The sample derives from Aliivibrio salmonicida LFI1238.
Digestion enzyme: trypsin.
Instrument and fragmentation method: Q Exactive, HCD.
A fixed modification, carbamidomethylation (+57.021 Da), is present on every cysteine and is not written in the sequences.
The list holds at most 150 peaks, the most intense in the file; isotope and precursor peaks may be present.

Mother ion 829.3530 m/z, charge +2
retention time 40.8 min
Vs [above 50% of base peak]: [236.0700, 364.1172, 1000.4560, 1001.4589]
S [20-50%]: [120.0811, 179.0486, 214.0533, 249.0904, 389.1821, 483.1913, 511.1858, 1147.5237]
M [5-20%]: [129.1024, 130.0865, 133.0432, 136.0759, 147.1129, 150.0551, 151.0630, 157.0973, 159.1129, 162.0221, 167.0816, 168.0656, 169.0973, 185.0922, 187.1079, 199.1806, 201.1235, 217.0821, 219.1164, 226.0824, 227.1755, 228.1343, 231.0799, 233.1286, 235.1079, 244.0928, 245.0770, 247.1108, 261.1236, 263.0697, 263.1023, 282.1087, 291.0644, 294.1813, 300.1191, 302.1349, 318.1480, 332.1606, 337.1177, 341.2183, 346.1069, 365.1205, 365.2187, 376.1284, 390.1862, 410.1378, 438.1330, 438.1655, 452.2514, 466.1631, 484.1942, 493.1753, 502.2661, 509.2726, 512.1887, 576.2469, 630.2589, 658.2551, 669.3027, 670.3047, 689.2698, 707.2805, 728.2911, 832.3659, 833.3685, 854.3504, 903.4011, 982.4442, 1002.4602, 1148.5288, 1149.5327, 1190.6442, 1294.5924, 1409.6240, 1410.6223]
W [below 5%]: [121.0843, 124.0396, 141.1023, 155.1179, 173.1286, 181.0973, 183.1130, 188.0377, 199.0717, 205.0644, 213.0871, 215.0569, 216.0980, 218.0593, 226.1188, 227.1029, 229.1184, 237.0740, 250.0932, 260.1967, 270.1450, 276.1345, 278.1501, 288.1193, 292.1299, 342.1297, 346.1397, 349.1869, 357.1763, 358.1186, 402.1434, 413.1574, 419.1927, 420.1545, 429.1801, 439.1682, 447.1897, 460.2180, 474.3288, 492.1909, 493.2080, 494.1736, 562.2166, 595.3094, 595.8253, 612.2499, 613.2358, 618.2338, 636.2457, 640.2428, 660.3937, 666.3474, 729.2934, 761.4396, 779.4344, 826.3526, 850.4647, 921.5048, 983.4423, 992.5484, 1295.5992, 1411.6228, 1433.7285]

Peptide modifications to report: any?
Yes, as follows: oxidation on M2.

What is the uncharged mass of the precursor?
First m/z − 1.00728, then × 2: 1656.691 Da.

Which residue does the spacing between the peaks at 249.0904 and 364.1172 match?
The residue matching the gap of 115.0268 is aspartate (D), residue mass 115.0269.

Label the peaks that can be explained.
- 120.0811: imm(F)
- 121.0843: imm(F) iso1
- 129.1024: y1-H2O
- 130.0865: y1-NH3
- 133.0432: imm(C(cam))
- 136.0759: imm(Y)
- 147.1129: y1
- 185.0922: b2-CH4SO
- 216.0980: internal-GSA
- 231.0799: b2-H2O
- 249.0904: b2
- 250.0932: b2 iso1
- 294.1813: y2
- 300.1191: b3-CH4SO
- 332.1606: internal-PAY
- 346.1069: b3-H2O
- 364.1172: b3
- 365.1205: b3 iso1
- 365.2187: y3
- 376.1284: internal-CGSA
- 410.1378: internal-M(ox)DF
- 452.2514: y4
- 483.1913: a4
- 484.1942: a4 iso1
- 492.1909: internal-PAYC
- 493.1753: b4-H2O
- 509.2726: y5
- 511.1858: b4
- 512.1887: b4 iso1
- 630.2589: a5
- 636.2457: internal-PAYCGS
- 640.2428: b5-H2O
- 658.2551: b5
- 669.3027: y6
- 670.3047: y6 iso1
- 832.3659: y7
- 833.3685: y7 iso1
- 903.4011: y8
- 982.4442: y9-H2O
- 983.4423: y9-H2O iso1
- 1000.4560: y9
- 1001.4589: y9 iso1
- 1002.4602: y9 iso2
- 1147.5237: y10
- 1148.5288: y10 iso1
- 1149.5327: y10 iso2
- 1294.5924: y11
- 1295.5992: y11 iso1
- 1409.6240: y12
- 1410.6223: y12 iso1
- 1411.6228: y12 iso2

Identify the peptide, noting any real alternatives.
TM(ox)DFFPAYCGSAFK
Conf.: high, 99%
Further peaks fit a co-eluting peptide: M(ox)VAEDPSFQVETDEETGETILK [z=3] - b2 247.1108, y2 260.1967, b3 318.1480, b4 447.1897, y4 474.3288, b5 562.2166, y6 660.3937, y7 761.4396